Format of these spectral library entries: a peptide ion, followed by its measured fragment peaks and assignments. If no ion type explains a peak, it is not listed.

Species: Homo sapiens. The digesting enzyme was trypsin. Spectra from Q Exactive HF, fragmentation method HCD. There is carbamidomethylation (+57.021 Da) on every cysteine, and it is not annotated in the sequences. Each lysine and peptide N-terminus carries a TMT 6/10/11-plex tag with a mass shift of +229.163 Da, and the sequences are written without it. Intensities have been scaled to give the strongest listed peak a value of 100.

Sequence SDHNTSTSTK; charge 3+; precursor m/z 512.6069
110.072 = 93 [imm(H)]
171.076 = 11 [TS-H2O internal]
189.087 = 4 [TS internal]
216.098 = 6 [NT internal]
230.170 = 49 [cleaved tag]
285.148 = 45 [b3(2+)]
303.128 = 4 [NTS internal]
342.169 = 47 [b4(2+)]
376.276 = 33 [y1]
383.688 = 13 [b5-H2O(2+)]
392.694 = 7 [b5(2+)]
432.229 = 100 [b2]
477.324 = 26 [y2]
541.292 = 12 [a3]
551.278 = 5 [b3-H2O]
564.356 = 33 [y3]
569.288 = 35 [b3]
665.403 = 21 [y4]
683.331 = 6 [b4]
752.435 = 15 [y5]
853.483 = 5 [y6]
Confidence: 99%

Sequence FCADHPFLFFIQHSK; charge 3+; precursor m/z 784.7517
110.072 = 79 [imm(H)]
120.081 = 48 [imm(F)]
217.134 = 27 [PF-CO internal]
225.098 = 8 [HS internal]
230.170 = 73 [cleaved tag]
235.119 = 8 [HP internal]
245.129 = 26 [PF internal]
358.213 = 12 [PFL internal]
376.276 = 39 [y1]
430.700 = 45 [b5(2+)]
463.308 = 51 [y2]
479.226 = 12 [b6(2+)]
552.760 = 30 [b7(2+)]
600.367 = 28 [y3]
609.303 = 17 [b8(2+)]
711.398 = 15 [y4-NH3]
723.333 = 100 [b4]
728.423 = 8 [y4]
832.396 = 14 [a5]
841.509 = 9 [y5]
860.393 = 43 [b5]
Confidence: 99%

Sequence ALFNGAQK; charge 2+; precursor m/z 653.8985
120.081 = 3 [imm(F)]
230.170 = 100 [cleaved tag]
273.212 = 28 [a1]
301.207 = 56 [b1]
376.276 = 23 [y1]
386.297 = 12 [a2]
414.291 = 32 [b2]
487.308 = 5 [y2-NH3]
504.334 = 15 [y2]
533.366 = 6 [a3]
561.360 = 14 [b3]
575.371 = 7 [y3]
632.393 = 16 [y4]
675.403 = 12 [b4]
732.424 = 14 [b5]
746.436 = 15 [y5]
775.466 = 8 [a6]
803.462 = 11 [b6]
893.505 = 15 [y6]
903.525 = 3 [a7]
931.521 = 5 [b7]
1006.588 = 10 [y7]
Confidence: 99%